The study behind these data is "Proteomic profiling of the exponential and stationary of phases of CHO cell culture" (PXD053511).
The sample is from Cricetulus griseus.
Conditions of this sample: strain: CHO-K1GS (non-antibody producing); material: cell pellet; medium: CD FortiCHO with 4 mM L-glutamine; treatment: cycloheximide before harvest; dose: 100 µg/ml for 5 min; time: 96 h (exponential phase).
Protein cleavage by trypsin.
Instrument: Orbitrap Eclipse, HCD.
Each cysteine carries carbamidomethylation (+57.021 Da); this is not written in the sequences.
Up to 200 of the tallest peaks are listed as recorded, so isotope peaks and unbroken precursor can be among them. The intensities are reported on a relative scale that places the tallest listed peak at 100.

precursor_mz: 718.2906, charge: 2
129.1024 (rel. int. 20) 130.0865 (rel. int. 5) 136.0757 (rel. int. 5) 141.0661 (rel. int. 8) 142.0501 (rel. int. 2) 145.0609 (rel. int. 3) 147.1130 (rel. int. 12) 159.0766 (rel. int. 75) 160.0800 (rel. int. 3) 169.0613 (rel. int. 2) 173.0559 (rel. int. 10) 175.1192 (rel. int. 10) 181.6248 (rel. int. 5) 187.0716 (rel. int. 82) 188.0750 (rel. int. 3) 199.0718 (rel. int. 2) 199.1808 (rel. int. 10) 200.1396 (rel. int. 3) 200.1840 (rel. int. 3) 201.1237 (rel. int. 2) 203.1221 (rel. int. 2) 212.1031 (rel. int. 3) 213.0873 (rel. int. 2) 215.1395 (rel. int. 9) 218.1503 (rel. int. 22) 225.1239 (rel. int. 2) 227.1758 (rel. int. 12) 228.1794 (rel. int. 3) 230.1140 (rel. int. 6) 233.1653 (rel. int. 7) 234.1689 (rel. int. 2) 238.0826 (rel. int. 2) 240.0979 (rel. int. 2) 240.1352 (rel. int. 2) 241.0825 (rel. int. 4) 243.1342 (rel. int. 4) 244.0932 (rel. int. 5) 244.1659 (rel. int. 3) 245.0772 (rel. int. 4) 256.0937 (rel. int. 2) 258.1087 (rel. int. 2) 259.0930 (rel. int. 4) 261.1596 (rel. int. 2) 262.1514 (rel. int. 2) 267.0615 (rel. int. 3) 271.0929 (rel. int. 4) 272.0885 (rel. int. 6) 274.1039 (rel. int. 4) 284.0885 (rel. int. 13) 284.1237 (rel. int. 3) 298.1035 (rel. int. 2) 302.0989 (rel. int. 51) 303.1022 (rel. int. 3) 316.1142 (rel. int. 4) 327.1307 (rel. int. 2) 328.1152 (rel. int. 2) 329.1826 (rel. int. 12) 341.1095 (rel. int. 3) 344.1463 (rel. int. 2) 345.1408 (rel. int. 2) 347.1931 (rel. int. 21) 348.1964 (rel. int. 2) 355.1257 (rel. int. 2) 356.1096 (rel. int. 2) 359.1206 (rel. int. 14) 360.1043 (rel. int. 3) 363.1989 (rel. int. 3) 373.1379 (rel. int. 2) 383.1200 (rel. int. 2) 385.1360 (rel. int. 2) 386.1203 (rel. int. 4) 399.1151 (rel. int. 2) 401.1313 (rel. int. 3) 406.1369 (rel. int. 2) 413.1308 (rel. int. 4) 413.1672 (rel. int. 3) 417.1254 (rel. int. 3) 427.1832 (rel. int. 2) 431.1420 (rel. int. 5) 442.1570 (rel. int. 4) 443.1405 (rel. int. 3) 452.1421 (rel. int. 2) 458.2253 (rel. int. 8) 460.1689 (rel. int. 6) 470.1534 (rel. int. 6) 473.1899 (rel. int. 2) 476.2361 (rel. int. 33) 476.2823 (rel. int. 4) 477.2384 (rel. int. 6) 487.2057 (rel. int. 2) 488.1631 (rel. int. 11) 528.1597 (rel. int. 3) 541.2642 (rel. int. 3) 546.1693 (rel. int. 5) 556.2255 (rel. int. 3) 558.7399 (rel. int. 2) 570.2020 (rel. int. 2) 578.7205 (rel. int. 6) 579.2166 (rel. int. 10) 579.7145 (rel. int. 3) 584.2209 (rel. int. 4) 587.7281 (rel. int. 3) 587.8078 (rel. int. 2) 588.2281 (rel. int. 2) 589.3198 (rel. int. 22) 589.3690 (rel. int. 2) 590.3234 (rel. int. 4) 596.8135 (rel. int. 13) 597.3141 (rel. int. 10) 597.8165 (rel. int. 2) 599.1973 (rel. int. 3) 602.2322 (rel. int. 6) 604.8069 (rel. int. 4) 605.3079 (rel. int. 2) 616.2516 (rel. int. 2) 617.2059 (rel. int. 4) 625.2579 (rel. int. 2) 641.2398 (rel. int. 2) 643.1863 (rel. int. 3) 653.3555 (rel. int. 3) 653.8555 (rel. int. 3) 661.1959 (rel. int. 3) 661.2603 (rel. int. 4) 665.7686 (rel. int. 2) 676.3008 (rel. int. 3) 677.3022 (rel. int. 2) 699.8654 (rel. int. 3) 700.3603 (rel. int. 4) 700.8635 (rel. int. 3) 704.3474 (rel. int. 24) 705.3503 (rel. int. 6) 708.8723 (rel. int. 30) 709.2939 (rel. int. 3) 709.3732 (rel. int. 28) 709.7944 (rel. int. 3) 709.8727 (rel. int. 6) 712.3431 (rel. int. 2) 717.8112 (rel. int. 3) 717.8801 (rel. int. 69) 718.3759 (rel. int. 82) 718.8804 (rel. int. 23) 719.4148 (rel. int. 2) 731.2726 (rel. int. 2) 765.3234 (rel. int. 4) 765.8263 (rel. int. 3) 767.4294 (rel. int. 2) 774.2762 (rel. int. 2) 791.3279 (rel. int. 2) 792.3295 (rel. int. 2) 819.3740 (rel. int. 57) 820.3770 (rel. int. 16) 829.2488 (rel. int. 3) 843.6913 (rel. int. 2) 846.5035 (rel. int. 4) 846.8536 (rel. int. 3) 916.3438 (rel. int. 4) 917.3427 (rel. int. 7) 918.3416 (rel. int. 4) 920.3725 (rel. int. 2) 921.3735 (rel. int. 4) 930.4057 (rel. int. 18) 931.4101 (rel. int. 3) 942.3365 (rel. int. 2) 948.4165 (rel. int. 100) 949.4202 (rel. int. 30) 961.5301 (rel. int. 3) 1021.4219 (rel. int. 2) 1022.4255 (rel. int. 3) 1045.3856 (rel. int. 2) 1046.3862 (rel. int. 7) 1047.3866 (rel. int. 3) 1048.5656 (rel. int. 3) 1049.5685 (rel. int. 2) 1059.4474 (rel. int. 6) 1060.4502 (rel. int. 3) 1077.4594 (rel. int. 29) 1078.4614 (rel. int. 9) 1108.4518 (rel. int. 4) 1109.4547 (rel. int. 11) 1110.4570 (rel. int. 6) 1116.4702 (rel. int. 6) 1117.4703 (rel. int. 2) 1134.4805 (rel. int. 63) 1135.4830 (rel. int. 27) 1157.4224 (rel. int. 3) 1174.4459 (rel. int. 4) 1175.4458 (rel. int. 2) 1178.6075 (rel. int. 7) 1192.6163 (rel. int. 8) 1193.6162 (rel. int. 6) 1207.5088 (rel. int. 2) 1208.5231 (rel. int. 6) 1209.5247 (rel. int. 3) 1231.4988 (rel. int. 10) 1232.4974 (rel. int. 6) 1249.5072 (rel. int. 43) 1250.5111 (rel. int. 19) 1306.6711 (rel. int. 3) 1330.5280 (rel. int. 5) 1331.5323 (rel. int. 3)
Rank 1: DADGEEDDIEEAK 99%
Modifications: none
Chemical formula: C56H86N14O30
Bond coverage: 11 of 12
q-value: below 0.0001
Annotated peaks:
948.4165	y8
187.0716	b2
159.0766	a2
1134.4805	y10
819.3740	y7
302.0989	b3
1249.5072	y11
476.2361	y4
949.4202	y8 isotope
1077.4594	y9
1135.4830	y10 isotope
704.3474	y6
218.1503	y2
589.3198	y5
347.1931	y3
129.1024	y1-H2O
1250.5111	y11 isotope
930.4057	y8-H2O
820.3770	y7 isotope
359.1206	b4
284.0885	b3-H2O
329.1826	y3-H2O
147.1130	y1
488.1631	b5
173.0559	DG internal
1231.4988	y11-H2O
1078.4614	y9 isotope
458.2253	y4-H2O
1116.4702	y10-H2O
470.1534	b5-H2O
705.3503	y6 isotope
477.2384	y4 isotope
1232.4974	y11-H2O isotope
460.1689	a5
1059.4474	y9-H2O
431.1420	DGEE internal
130.0865	y1-NH3
244.0932	ADG internal
617.2059	b6
259.0930	EE internal
316.1142	GEE internal
274.1039	a3
590.3234	y5 isotope
241.0825	EE-H2O internal
245.0772	ED internal
829.2488	b8-H2O
599.1973	b6-H2O
341.1095	b4-H2O
931.4101	y8-H2O isotope
303.1022	b3 isotope
188.0750	b2 isotope
200.1396	y2-H2O
1060.4502	y9-H2O isotope
160.0800	a2 isotope
360.1043	EDD internal
145.0609	DG-CO internal
348.1964	y3 isotope
558.7399	y10-H2O^2+
201.1237	y2-NH3
616.2516	y11-H2O^2+
942.3365	b9-H2O
1117.4703	y10-H2O isotope
298.1035	GEE-H2O internal
625.2579	y11^2+
169.0613	b2-H2O
344.1463	DDI internal
473.1899	EDDI internal
487.2057	DIEE internal
373.1379	ADGE internal
Further peaks fit a co-eluting peptide: EIGSSDKEILTSR/2 at m/z 717.88, with y1 175.1192, b2 243.1342, y2 262.1514, y3 363.1989, y4 476.2823, y5 589.3690, y7 846.5035, y8 961.5301, y9 1048.5656, y11 1192.6163